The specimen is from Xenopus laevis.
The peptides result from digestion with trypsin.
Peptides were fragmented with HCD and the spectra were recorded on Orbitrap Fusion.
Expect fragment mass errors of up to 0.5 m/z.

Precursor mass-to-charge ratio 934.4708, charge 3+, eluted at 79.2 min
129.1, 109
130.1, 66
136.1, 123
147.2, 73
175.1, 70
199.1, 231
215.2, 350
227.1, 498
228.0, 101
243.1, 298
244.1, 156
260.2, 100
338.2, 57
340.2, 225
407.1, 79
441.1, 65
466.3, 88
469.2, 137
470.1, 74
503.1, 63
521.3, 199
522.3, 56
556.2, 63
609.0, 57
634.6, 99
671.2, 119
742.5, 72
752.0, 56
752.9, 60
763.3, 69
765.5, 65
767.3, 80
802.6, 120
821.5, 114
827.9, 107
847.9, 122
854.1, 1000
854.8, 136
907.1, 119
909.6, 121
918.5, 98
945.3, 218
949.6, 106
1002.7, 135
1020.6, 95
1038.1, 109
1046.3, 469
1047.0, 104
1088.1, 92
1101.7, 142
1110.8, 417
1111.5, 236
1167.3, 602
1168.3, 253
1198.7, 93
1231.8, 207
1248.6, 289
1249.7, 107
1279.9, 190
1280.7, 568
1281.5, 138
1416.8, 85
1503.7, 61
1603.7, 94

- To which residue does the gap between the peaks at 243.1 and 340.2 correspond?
  Gap 97.1: proline (P), residue mass 97.1.

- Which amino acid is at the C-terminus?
  Lysine, symbol K.

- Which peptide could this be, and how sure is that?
  1. IEPELESDATITSHDGSTNGLINFIK - confident

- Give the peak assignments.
  129.1 is y1-H2O | 147.2 is y1 | 215.2 is a2 | 243.1 is b2 | 260.2 is y2 | 340.2 is b3 | 407.1 is y3 | 441.1 is a4 | 469.2 is b4 | 521.3 is y4 | 522.3 is y4 13C | 634.6 is y5 | 752.0 is y14 2+ | 802.6 is y15 2+ | 821.5 is y23 3+ | 854.1 is y24 3+ | 909.6 is y17 2+ | 918.5 is y8 | 945.3 is y18 2+ | 1002.7 is y19 2+ | 1046.3 is y20 2+ | 1101.7 is y21-H2O 2+ | 1110.8 is y21 2+ | 1167.3 is y22 2+ | 1231.8 is y23 2+ | 1603.7 is y15

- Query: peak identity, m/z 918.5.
  The peak at m/z 918.5 is assigned to y8, which represents the last 8 residues (NGLINFIK), charge 1+.

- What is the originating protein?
  Glucose-6-phosphate isomerase (gpi.S, Q6GP33), residues 524 to 549.

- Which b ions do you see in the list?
  b2, b3 and b4.

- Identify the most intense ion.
  Ion: y24 3+. m/z: 854.1. Corresponds to the last 24 residues (PELESDATITSHDGSTNGLINFIK), charge 3+.